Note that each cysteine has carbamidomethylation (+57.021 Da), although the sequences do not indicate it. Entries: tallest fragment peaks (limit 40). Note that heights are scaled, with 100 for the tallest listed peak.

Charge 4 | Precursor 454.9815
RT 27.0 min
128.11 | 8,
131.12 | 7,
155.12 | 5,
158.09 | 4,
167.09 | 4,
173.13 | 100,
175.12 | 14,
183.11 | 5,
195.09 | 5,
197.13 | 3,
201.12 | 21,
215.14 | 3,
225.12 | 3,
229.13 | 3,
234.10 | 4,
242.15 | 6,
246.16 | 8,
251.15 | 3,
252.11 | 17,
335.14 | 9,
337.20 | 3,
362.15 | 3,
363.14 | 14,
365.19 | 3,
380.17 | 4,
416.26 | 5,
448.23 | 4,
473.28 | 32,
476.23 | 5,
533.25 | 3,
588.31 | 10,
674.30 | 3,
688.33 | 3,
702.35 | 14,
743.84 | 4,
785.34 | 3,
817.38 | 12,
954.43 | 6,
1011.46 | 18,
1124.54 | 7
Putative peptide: LSIQGGHLGHDNN(deam)GGIAR, 99%
Mods: deamidation on N13
Theoretical neutral mass: 1815.8976 Da
Matched intensity: 80%
Precursor neutral mass: 1815.897 Da
Order not shown by the fragments: L1-S2, I3-Q4, G5-H7, G15-I16
Marked peaks: 158.09 [y1-NH3], 167.09 [internal GH-CO], 173.13 [a2], 175.12 [y1], 183.11 [b2-H2O], 195.09 [internal GH], 201.12 [b2], 229.13 [y2-NH3], 242.15 [internal IQ], 246.16 [y2], 251.15 [internal HL], 252.11 [internal GGH], 365.19 [internal GGHL], 380.17 [internal QGGH], 416.26 [y4], 473.28 [y5], 588.31 [y6], 688.33 [y14^2], 702.35 [y7], 743.84 [y15-NH3^2], 817.38 [y8], 954.43 [y9], 1011.46 [y10], 1124.54 [y11]

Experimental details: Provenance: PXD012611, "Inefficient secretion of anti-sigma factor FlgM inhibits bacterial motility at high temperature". The origin of the sample is Escherichia coli. Recorded for this sample: run type: fraction series; material: cells; pool: peptides of all growth temperatures (37°C and 42°C); extract: high pH reversed-phase peptide fraction. Enzymatic digestion was performed using trypsin. The mass spectrometer used for acquisition was Q Exactive.